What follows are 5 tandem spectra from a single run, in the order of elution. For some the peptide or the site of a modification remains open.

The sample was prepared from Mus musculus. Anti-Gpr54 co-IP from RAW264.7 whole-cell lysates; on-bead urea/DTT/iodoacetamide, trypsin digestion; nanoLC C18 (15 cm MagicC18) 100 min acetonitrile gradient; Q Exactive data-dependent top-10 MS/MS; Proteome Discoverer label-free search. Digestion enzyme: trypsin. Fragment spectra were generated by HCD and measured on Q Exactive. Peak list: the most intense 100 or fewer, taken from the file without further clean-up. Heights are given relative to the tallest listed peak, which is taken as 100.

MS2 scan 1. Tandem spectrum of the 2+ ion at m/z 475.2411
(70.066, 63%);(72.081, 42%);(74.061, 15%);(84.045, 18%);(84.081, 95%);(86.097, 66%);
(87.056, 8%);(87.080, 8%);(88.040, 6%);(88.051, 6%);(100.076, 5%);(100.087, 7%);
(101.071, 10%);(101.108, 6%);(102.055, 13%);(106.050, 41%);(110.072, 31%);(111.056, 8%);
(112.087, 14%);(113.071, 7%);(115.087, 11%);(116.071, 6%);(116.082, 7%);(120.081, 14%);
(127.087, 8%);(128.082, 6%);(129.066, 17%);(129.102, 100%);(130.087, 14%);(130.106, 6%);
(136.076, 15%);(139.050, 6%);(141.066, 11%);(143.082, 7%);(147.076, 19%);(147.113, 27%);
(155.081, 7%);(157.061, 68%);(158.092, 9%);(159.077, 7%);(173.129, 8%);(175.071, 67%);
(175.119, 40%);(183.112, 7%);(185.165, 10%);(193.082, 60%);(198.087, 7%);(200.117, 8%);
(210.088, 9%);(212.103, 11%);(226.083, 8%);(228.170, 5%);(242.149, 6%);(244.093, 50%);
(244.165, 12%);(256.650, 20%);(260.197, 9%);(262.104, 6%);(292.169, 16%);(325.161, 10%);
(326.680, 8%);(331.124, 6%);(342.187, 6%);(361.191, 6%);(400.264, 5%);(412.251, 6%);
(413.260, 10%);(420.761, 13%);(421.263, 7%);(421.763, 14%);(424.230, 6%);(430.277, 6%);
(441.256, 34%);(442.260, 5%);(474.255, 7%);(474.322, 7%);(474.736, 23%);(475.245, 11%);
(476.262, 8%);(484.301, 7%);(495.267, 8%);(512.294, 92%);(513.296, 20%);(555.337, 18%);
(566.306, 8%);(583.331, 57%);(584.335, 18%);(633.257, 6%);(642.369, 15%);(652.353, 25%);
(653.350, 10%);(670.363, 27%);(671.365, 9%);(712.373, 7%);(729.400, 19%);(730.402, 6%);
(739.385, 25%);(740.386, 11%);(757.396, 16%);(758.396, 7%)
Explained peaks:
  72.081 immonium V
  88.040 y(1)-H2O
  106.050 y(1)
  112.087 immonium R-NH3
  175.071 y(2)-H2O
  193.082 y(2)
  200.117 b(1)
  242.149 AAV internal
  256.650 b(5)^2
  262.104 y(3)-H2O
  292.169 b(6)^2
  325.161 b(3)-NH3
  326.680 b(7)-H2O^2
  342.187 b(3)
  413.260 a(4)
  424.230 b(4)-NH3
  441.256 b(4)
  442.260 b(4)+i
  484.301 a(5)
  495.267 b(5)-NH3
  512.294 b(5)
  513.296 b(5)+i
  555.337 a(6)
  566.306 b(6)-NH3
  583.331 b(6)
  584.335 b(6)+i
  642.369 a(7)
  652.353 b(7)-H2O
  670.363 b(7)
  671.365 b(7)+i
  729.400 a(8)
  730.402 a(8)+i
  739.385 b(8)-H2O
  740.386 b(8)-H2O+i
  757.396 b(8)
  758.396 b(8)+i
Match: [+43.0058]-RAAVAASSSS [80%]
Measured neutral mass: 948.468 Da

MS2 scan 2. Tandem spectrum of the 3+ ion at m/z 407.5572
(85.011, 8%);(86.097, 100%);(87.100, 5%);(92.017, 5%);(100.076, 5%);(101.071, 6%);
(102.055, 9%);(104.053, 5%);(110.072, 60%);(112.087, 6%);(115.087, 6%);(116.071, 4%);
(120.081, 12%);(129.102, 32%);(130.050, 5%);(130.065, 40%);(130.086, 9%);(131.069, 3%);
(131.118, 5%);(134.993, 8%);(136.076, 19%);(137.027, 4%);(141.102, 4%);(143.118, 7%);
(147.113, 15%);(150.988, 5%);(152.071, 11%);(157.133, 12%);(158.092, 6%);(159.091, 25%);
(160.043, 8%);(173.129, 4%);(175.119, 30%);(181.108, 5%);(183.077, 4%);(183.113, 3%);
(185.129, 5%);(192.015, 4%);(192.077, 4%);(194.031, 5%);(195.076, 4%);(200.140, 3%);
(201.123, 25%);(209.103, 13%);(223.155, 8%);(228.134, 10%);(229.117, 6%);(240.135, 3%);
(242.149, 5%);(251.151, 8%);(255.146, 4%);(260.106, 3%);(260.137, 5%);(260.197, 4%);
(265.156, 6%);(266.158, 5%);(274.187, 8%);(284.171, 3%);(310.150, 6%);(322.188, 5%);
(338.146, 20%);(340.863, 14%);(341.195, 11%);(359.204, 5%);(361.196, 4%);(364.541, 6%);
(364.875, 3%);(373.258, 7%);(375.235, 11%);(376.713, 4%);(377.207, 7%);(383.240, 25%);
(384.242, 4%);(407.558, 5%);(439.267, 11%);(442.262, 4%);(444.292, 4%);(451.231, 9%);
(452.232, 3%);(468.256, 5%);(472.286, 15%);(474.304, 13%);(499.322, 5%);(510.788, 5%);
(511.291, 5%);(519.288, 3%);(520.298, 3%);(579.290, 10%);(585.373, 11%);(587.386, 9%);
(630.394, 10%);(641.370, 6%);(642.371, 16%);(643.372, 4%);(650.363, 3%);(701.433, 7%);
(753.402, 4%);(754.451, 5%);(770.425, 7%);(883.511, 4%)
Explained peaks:
  86.097 immonium L/I
  87.100 immonium L/I+i
  102.055 immonium E
  112.087 immonium R-NH3
  120.081 immonium F
  158.092 y(1)-NH3
  175.119 y(1)
  255.146 y(2)-NH3
  310.150 a(2)
  338.146 b(2)
  361.196 b(5)^2
  376.713 y(6)-H2O^2
  377.207 y(6)-NH3^2
  407.558 parent^3
  442.262 y(7)^2
  451.231 b(3)
  452.232 b(3)+i
  753.402 y(6)-NH3
  770.425 y(6)
  883.511 y(7)
Match: [+43.0058]-FFLNREVPR [30%]
Measured neutral mass: 1219.650 Da

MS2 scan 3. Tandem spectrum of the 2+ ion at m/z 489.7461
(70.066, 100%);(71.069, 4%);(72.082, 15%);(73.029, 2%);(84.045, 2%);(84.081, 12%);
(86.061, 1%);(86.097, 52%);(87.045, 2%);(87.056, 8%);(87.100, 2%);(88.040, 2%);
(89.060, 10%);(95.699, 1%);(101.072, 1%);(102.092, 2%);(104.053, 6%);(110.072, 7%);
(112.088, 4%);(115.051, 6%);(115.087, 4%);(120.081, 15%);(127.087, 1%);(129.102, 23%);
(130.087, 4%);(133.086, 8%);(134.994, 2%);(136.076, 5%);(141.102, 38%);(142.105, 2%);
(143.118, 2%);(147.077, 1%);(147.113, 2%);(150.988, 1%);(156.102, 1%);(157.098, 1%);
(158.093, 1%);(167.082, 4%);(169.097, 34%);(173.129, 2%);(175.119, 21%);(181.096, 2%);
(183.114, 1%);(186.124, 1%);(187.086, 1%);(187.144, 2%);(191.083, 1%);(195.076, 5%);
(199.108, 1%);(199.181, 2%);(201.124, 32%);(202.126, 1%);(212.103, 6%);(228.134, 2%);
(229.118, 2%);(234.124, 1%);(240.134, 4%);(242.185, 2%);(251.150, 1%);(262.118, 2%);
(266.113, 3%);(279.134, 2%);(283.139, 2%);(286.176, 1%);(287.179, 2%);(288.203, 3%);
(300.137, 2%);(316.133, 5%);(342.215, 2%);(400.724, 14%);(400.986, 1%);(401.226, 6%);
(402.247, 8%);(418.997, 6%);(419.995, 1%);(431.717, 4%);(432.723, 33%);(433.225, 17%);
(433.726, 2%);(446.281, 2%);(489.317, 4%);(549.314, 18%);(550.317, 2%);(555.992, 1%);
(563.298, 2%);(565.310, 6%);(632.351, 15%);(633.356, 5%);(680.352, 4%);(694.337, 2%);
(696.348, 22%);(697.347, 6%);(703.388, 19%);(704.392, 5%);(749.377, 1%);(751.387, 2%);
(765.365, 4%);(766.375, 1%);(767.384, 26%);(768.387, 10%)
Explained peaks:
  70.066 immonium P
  71.069 immonium P+i
  86.097 immonium L/I
  87.056 a(1)
  87.100 immonium L/I+i
  104.053 immonium M
  112.088 immonium R-NH3
  115.051 b(1)
  120.081 immonium F
  141.102 PA-CO internal
  142.105 PA-CO internal+i
  158.093 y(1)-NH3
  169.097 PA internal
  175.119 y(1)
  212.103 b(2)
  228.134 NI internal
  234.124 FN-CO internal
  262.118 FN internal
  283.139 b(3)
  288.203 y(2)
  316.133 PAM[+15.9949] internal
  400.724 y(7)-CH4SO^2
  401.226 y(7)-CH4SO^2+i
  402.247 y(3)
  432.723 y(7)^2
  433.225 y(7)^2+i
  433.726 y(7)^2+2i
  549.314 y(4)
  550.317 y(4)+i
  632.351 y(5)-CH4SO
  633.356 y(5)-CH4SO+i
  696.348 y(5)
  697.347 y(5)+i
  703.388 y(6)-CH4SO
  704.392 y(6)-CH4SO+i
  767.384 y(6)
  768.387 y(6)+i
Match: [+43.0058]-APAM[+15.9949]FNIR [80%]
Measured neutral mass: 977.478 Da

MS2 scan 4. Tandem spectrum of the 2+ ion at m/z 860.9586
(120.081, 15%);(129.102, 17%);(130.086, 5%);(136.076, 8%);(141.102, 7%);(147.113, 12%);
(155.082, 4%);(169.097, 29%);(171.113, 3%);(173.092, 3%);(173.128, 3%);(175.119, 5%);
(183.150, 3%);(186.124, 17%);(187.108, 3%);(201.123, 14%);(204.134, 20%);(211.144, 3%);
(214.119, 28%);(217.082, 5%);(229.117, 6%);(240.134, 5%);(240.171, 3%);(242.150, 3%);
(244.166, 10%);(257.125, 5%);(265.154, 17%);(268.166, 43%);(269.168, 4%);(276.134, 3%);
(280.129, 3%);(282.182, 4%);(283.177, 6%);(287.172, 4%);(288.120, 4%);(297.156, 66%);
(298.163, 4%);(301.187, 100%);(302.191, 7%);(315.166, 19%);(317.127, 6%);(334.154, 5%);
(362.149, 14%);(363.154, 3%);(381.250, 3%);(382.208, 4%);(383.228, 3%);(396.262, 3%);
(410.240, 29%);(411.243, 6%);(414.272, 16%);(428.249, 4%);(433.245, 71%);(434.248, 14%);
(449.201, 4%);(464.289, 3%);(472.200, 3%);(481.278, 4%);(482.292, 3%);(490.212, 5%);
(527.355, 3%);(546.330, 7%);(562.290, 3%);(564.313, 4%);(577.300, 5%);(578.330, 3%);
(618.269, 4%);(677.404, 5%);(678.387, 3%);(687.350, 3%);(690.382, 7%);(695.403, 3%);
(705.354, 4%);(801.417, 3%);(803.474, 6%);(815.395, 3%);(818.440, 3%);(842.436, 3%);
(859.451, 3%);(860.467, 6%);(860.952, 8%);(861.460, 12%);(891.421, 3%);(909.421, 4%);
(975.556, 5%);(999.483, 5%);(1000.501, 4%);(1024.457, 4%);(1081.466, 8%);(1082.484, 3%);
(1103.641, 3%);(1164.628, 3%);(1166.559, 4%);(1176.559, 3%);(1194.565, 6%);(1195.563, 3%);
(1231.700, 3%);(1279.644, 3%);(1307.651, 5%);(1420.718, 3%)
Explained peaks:
  120.081 immonium F
  129.102 y(1)-H2O
  130.086 y(1)-NH3
  136.076 immonium Y
  147.113 y(1)
  186.124 y(2)-H2O
  187.108 y(2)-NH3
  204.134 y(2)
  268.166 LPG internal
  269.168 LPG internal+i
  283.177 y(3)-H2O
  301.187 y(3)
  302.191 y(3)+i
  334.154 a(2)
  362.149 b(2)
  363.154 b(2)+i
  381.250 ILPG internal
  396.262 y(4)-H2O
  414.272 y(4)
  449.201 YDGI internal
  472.200 b(3)-H2O
  490.212 b(3)
  527.355 y(5)
  618.269 b(4)
  860.952 parent^2
  861.460 parent^2+i
  891.421 b(6)-H2O
  909.421 b(6)
  975.556 y(9)
  1024.457 b(7)
  1081.466 b(8)
  1103.641 y(10)
  1166.559 a(9)
  1176.559 b(9)-H2O
  1194.565 b(9)
  1195.563 b(9)+i
  1231.700 y(11)
  1279.644 a(10)
  1307.651 b(10)
  1420.718 b(11)
Match: [+27.9949]-WFQQKYDGIILPGK [90%]
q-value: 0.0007
Protein's organism: Mus musculus
Measured neutral mass: 1719.903 Da

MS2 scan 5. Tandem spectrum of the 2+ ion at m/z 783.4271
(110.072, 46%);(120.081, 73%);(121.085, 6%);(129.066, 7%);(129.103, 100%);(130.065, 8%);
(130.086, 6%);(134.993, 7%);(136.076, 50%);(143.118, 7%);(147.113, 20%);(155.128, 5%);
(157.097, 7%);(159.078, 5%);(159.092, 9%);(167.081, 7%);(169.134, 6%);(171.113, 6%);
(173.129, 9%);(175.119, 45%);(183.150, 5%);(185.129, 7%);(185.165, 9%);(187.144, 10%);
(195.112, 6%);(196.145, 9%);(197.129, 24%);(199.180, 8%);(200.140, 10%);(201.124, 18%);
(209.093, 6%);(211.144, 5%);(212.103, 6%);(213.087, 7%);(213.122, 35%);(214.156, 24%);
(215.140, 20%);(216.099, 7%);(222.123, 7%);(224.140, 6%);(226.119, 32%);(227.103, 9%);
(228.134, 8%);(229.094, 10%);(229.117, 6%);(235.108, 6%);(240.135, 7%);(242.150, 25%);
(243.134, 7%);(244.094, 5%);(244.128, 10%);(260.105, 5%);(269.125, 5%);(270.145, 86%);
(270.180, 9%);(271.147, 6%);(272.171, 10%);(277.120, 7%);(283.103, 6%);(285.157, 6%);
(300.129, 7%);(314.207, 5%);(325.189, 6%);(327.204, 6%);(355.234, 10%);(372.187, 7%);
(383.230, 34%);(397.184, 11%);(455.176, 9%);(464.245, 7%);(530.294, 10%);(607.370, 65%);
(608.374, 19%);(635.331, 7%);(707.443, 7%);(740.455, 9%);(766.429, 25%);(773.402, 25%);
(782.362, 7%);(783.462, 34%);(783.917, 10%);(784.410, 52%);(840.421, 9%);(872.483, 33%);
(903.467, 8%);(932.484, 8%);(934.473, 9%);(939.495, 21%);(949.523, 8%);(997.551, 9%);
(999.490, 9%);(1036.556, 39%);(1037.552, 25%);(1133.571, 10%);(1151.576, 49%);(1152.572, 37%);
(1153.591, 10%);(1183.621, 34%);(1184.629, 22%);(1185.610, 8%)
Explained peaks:
  110.072 immonium H
  120.081 immonium F
  121.085 immonium F+i
  175.119 y(1)
  185.129 a(2)
  195.112 b(2)-H2O
  213.122 b(2)
  242.150 a(3)
  270.145 b(3)
  271.147 b(3)+i
  355.234 a(4)
  383.230 b(4)
  530.294 b(5)
  607.370 y(5)
  608.374 y(5)+i
  932.484 y(8)-NH3
  949.523 y(8)
  1036.556 y(9)
  1037.552 y(9)+i
  1183.621 y(10)
  1184.629 y(10)+i
Match: [+27.9949]-ALGLFSNEVPHVVR [80%]
Measured neutral mass: 1564.840 Da